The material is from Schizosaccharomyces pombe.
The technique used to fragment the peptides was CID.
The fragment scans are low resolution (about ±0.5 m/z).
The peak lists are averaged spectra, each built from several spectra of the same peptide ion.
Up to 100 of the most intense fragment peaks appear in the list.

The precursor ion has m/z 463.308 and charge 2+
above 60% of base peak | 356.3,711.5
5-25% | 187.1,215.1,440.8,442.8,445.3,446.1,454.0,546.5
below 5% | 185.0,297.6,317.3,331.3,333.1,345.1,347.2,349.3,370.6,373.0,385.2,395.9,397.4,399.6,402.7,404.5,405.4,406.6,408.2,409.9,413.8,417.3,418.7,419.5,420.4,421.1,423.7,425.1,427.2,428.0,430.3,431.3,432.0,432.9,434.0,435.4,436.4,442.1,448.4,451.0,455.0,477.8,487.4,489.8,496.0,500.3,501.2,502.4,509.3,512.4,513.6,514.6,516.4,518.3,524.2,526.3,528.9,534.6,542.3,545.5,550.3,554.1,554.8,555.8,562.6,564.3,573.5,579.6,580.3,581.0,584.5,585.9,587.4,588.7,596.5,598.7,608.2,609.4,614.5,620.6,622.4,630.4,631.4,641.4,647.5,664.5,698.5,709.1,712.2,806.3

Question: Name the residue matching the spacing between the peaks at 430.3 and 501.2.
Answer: Gap: 70.9 | Match: alanine (A) | Residue mass: 71.0

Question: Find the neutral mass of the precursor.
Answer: 924.601 Da; that is (m/z − 1.00728) times 2.

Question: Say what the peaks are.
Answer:
| m/z | ion |
|---|---|
| 711.5 | y7 |
| 356.3 | y7++ |
| 187.1 | a2 or y2-NH3 |
| 215.1 | b2 |
| 454.0 | p-H2O++ |
| 430.3 | y4 |
| 501.2 | y5 |

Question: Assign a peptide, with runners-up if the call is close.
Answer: TIPLALLGK (strong)

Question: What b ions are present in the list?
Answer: b2.

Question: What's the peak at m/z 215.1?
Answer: The signal at m/z 215.1 is annotated b2: the first 2 residues (TI), charge 1+.

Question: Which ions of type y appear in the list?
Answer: y4, y5 and y7.

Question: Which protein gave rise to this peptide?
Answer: ATP-dependent RNA helicase drs1 (drs1, Q09903), residues 289 to 297.